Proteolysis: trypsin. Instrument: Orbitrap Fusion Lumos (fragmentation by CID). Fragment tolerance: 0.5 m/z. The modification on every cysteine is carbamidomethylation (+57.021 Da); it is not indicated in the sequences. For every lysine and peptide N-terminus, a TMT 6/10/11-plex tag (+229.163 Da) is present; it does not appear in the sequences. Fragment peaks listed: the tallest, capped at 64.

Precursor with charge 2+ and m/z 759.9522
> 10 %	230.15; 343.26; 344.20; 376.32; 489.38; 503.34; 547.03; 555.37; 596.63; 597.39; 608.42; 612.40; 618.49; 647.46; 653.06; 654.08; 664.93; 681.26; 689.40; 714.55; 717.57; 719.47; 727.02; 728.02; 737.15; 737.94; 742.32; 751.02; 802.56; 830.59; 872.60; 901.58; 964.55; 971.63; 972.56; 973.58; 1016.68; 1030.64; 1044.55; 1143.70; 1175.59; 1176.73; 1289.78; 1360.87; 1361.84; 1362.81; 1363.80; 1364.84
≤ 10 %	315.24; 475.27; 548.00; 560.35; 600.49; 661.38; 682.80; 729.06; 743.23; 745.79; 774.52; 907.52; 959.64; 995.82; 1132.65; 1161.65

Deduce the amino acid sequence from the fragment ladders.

The precursor, m/z 759.9522 with charge state 2+, has neutral mass 1517.890 Da.

Here is the y series, read from the C-terminus and starting from water plus a proton (19.018):
y1 376.32: +357.30 = K(+229.16)
y2 489.38: +113.06 = L/I
y3 618.49: +129.11 = E
y4 717.57: +99.08 = V
y5 830.59: +113.02 = L/I
y6 959.64: +129.05 = E
y7 1016.68: +57.04 = G
y8 1176.73: +160.05 = C(+57.02)
From the final y ion to the whole peptide (MH+): 342.17 = L/I with the terminal +229.16

The b series goes from the N-terminus, and its starting value is a proton (1.007):
b1 343.26: +342.25 = L/I with the terminal +229.16
b2 503.34: +160.08 = C(+57.02)
b3 560.35: +57.01 = G
b4 689.40: +129.05 = E
b5 802.56: +113.16 = L/I
b6 901.58: +99.02 = V
b7 1030.64: +129.06 = E
b8 1143.70: +113.06 = L/I
MH+ - H2O - last b ion: 357.19 = K(+229.16)

Matched to LCGEIVELK, 1517.889 Da calc. Note that the steps do not separate L from I.

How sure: 0.99
Ions assigned:
mz,ion
315.24,a1
343.26,b1
376.32,y1
475.27,a2
489.38,y2
503.34,b2
560.35,b3
600.49,y3-H2O
618.49,y3
661.38,a4
689.40,b4
717.57,y4
751.02,precursor-H2O 2+
774.52,a5
802.56,b5
830.59,y5
901.58,b6
959.64,y6
1016.68,y7
1030.64,b7
1143.70,b8
1176.73,y8